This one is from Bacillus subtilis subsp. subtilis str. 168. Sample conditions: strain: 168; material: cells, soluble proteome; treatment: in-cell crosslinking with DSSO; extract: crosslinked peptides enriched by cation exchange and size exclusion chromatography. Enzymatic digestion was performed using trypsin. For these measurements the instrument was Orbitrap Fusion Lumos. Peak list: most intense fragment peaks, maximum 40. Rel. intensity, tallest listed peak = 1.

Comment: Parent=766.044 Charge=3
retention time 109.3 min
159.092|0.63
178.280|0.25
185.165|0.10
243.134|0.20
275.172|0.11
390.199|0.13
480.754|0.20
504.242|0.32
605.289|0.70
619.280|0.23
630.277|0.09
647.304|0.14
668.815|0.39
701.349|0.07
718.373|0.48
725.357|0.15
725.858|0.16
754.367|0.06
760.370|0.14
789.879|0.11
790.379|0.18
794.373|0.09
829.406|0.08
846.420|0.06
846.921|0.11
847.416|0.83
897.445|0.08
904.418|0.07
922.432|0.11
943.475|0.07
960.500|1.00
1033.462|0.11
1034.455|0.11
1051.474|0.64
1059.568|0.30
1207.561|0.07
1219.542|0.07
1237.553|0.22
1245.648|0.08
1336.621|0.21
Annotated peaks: [(275.172, "y2 +QK"), (390.199, "y3 +D"), (504.242, "y4 +N"), (605.289, "y5 +T"), (718.373, "y6 +L"), (847.416, "y7 +E"), (960.500, "y8 +I"), (480.754, "y8(2+)"), (1059.568, "y9 +V"), (1245.648, "y10 +W"), (647.304, "b5"), (794.373, "b6 +F"), (922.432, "b7 +Q"), (1051.474, "b8 +E"), (1237.553, "b9 +W"), (1336.621, "b10 +V"), (701.349, "y6-NH3"), (829.406, "y7-H2O"), (943.475, "y8-NH3"), (630.277, "b5-NH3"), (904.418, "b7-H2O"), (1033.462, "b8-H2O"), (1034.455, "b8-NH3"), (1219.542, "b9-H2O"), (760.370, "p-NH3(3+)"), (243.134, "internal LE"), (159.092, "immonium W")]
Interpretation: QFLEEFQEWVIELTNDQK, 0.99
Matched intensity: 79% | Organism: Bacillus subtilis | Neutral mass: 2295.110 Da